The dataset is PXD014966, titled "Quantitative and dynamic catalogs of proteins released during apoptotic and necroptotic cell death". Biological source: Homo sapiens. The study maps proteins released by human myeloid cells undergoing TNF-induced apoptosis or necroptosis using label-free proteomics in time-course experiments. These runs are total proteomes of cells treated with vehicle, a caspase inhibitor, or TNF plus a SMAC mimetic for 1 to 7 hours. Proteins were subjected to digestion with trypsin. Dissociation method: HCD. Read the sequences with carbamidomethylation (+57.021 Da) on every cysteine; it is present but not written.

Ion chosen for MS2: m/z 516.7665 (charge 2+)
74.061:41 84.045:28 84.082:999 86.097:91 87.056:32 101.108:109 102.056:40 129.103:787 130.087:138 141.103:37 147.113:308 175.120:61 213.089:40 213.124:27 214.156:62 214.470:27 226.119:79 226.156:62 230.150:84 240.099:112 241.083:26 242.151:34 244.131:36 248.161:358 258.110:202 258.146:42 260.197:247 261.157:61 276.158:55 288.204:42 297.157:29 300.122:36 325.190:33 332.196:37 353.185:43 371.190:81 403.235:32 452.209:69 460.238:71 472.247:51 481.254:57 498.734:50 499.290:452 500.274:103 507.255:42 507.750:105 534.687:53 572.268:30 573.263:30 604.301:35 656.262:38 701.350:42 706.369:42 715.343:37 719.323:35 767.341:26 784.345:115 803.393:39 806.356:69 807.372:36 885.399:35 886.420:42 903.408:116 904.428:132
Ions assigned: y1 +K (147.113), y2 +N (261.157), y3 +A (332.196), y4 +A (403.235), y8 (803.393), b2 +KT (230.150), b7 (701.350), b9 +AN (886.420), y1-H2O (129.103), y1-NH3 (130.087), y2-NH3 (244.131), b2-NH3 (213.124), a1 (101.108), imm T (74.061), imm E-H2O (84.045), imm K-NH3 (84.082), imm N (87.056), imm E (102.056)
Proposed sequence: KTEEAAAANK
Match confidence: very likely
Runners-up: nothing close
PTMs: none
Formula: C42H73N13O17
Calculated mass: 1031.5247 Da
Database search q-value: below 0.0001